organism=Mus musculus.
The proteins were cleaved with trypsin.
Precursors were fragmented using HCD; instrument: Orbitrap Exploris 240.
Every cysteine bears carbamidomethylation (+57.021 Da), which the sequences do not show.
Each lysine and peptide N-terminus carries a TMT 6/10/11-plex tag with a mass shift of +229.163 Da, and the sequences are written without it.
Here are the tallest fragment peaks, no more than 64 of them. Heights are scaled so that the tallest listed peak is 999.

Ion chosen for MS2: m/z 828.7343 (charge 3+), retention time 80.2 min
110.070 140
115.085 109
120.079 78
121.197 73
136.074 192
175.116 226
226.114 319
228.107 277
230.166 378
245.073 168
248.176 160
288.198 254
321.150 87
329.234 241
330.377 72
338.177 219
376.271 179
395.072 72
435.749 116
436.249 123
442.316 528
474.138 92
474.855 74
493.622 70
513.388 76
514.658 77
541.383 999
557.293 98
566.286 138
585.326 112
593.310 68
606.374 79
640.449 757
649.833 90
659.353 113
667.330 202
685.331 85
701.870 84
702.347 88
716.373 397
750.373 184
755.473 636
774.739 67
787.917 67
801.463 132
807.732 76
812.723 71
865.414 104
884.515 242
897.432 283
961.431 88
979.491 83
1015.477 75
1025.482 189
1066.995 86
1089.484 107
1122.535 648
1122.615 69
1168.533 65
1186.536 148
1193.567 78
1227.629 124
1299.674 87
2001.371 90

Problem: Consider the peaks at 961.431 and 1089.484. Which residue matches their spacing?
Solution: The gap is 128.053, which matches glutamine (Q), residue mass 128.059.

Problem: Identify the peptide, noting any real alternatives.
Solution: VIVVDENDNAPQFM[+15.9949]TVEYR
How sure: 99%
Other candidates: -

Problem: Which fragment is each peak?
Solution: 120.079 (immonium F) | 136.074 (immonium Y) | 175.116 (y1) | 226.114 (int PQ) | 230.166 (tag ion) | 245.073 (int DE) | 321.150 (y2-NH3) | 329.234 (b1) | 338.177 (y2) | 442.316 (b2) | 474.138 (int DEND) | 513.388 (a3) | 541.383 (b3) | 566.286 (y4) | 640.449 (b4) | 667.330 (y5) | 755.473 (b5) | 884.515 (b6) | 897.432 (y7-CH4SO) | 961.431 (y7) | 1089.484 (y8) | 1122.535 (y9-CH4SO) | 1168.533 (y9-H2O) | 1186.536 (y9) | 1227.629 (b9)

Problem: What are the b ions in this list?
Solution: b1, b2, b3, b4, b5, b6 and b9.

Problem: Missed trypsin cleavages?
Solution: Zero.